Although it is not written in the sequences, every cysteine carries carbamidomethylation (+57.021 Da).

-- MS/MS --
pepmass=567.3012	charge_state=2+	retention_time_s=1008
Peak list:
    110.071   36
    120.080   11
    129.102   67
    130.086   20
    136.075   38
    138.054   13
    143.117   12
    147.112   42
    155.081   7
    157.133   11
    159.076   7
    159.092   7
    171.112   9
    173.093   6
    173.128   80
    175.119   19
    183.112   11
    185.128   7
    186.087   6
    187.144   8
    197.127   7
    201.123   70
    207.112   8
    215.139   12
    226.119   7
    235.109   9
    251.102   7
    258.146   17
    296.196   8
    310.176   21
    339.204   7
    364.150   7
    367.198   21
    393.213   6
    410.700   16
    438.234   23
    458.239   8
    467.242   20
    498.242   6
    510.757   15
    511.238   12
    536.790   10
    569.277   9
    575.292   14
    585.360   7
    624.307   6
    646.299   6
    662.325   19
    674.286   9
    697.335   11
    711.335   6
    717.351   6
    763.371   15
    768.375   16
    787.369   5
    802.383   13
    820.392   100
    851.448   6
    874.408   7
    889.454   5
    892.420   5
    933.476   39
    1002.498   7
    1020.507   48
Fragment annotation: [(147.112, "y(1)"), (310.176, "y(2)"), (438.234, "y(4)"), (575.292, "y(5)"), (662.325, "y(6)"), (763.371, "y(7)"), (820.392, "y(8)"), (410.700, "y(8)²⁺"), (933.476, "y(9)"), (467.242, "y(9)²⁺"), (1020.507, "y(10)"), (510.757, "y(10)²⁺"), (201.123, "b(2)"), (129.102, "y(1)-H2O"), (130.086, "y(1)-NH3"), (802.383, "y(8)-H2O"), (458.239, "y(9)-H2O²⁺"), (1002.498, "y(10)-H2O"), (183.112, "b(2)-H2O"), (296.196, "b(3)-H2O"), (173.128, "a(2)"), (143.117, "int(IG-CO)"), (159.076, "int(GT)"), (171.112, "int(IG)"), (207.112, "int(AY-CO)"), (235.109, "int(AY)"), (258.146, "int(SIG)"), (110.071, "H immonium"), (136.075, "Y immonium")]
Best match: ISIGTSHGAYK
Confidence: secure
Also possible: none in contention
Modifications: none | Molecular formula: C50H80N14O16 | Matched intensity: 72% | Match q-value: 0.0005 | Neutral mass: 1132.588 Da | Order taken from the database: G8-A9

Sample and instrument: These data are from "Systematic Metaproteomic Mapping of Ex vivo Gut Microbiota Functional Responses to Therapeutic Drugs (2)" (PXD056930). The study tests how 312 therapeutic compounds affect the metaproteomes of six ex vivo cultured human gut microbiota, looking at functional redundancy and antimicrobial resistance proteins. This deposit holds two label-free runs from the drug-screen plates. Sample conditions: organism: human gut metagenome; material: feces (ex vivo cultured gut microbiota). Peptides were generated by digestion with trypsin. Precursors were fragmented using HCD; instrument: Orbitrap Exploris 480.